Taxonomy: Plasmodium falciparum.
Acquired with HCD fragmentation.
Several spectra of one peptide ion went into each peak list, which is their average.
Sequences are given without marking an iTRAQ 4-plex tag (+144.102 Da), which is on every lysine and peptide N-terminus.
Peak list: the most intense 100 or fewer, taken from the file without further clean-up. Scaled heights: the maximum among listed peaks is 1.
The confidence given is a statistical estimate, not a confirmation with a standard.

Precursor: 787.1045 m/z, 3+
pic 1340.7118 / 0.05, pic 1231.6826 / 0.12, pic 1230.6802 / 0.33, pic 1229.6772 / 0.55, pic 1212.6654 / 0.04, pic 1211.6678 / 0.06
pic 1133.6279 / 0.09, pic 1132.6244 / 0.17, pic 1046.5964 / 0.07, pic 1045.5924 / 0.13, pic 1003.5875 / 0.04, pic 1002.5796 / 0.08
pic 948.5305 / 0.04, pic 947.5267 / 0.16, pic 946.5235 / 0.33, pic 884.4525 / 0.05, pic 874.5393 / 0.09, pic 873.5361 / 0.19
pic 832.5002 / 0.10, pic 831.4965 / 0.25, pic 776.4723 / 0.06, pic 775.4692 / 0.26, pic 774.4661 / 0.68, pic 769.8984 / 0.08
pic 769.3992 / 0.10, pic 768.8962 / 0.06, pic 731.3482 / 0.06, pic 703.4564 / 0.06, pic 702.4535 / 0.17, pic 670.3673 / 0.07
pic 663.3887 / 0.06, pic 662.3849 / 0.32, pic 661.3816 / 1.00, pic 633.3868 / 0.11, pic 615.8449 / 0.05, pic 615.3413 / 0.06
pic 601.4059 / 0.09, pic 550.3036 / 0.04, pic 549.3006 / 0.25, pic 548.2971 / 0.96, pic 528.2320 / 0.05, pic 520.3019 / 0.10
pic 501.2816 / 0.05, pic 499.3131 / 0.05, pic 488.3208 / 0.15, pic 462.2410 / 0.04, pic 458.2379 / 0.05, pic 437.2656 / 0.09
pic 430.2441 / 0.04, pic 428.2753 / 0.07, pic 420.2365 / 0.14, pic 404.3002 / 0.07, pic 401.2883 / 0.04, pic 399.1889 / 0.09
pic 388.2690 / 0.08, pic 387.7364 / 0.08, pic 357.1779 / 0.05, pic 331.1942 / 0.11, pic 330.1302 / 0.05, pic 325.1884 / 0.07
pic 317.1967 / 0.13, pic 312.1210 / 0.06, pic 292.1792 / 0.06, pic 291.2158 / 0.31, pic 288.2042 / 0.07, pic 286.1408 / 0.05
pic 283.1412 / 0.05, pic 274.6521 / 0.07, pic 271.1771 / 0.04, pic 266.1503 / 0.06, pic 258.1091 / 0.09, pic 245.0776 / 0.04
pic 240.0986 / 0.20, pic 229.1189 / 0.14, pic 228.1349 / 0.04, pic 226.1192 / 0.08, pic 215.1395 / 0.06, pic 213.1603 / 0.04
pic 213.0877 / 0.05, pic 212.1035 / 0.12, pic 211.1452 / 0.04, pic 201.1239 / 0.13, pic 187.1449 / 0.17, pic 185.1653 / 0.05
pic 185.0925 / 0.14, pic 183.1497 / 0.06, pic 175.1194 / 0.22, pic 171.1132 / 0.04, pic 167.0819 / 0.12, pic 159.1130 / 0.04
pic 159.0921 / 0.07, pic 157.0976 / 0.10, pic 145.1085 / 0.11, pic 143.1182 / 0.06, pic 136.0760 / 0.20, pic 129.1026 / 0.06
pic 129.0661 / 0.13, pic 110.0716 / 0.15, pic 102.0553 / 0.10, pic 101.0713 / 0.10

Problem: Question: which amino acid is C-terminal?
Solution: R, arginine.

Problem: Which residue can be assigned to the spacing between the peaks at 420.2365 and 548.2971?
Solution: The interval measures 128.0606 and matches glutamine (Q), residue mass 128.0586.

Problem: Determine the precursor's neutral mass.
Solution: 2358.292 Da = 3 × (m/z − 1.00728).

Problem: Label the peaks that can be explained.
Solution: 101.0713 imm. Q, 102.0553 imm. E, 145.1085 whole tag, 157.0976 PS-CO internal, 167.0819 PS-H2O internal, 175.1194 y1, 185.0925 PS internal, 185.1653 LV-CO internal, 187.1449 TI-CO internal, 201.1239 IS internal, 213.1603 LV internal, 215.1395 TI internal, 226.1192 QP internal, 229.1189 VE internal, 240.0986 EQ-H2O internal, 245.0776 DE internal, 258.1091 EQ internal, 271.1771 y2-NH3, 288.2042 y2, 292.1792 b1, 357.1779 VEQ internal, 399.1889 PSVD internal, 401.2883 y3, 420.2365 b2, 488.3208 y4, 520.3019 a3, 528.2320 PSVDE internal, 548.2971 b3, 549.3006 b3+i, 550.3036 b3+2i, 601.4059 y5, 615.3413 y11²⁺, 615.8449 y11²⁺+i, 633.3868 a4, 661.3816 b4, 662.3849 b4+i, 663.3887 b4+2i, 670.3673 y12-H2O²⁺, 702.4535 y6, 703.4564 y6+i, 774.4661 b5, 775.4692 b5+i, 776.4723 b5+2i, 831.4965 y7, 832.5002 y7+i, 873.5361 b6, 874.5393 b6+i, 946.5235 y8, 947.5267 y8+i, 948.5305 y8+2i, 1002.5796 b7, 1003.5875 b7+i, 1045.5924 y9, 1046.5964 y9+i, 1132.6244 y10, 1133.6279 y10+i, 1211.6678 y11-H2O, 1212.6654 y11-H2O+i, 1229.6772 y11, 1230.6802 y11+i, 1231.6826 y11+2i, 1340.7118 y12-NH3

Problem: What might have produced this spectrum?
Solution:
1) FQQILVEQPSVDETISILR, secure, 99%

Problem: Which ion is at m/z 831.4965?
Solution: m/z 831.4965 is assigned as y7, that is, the last 7 residues (ETISILR), charge 1+.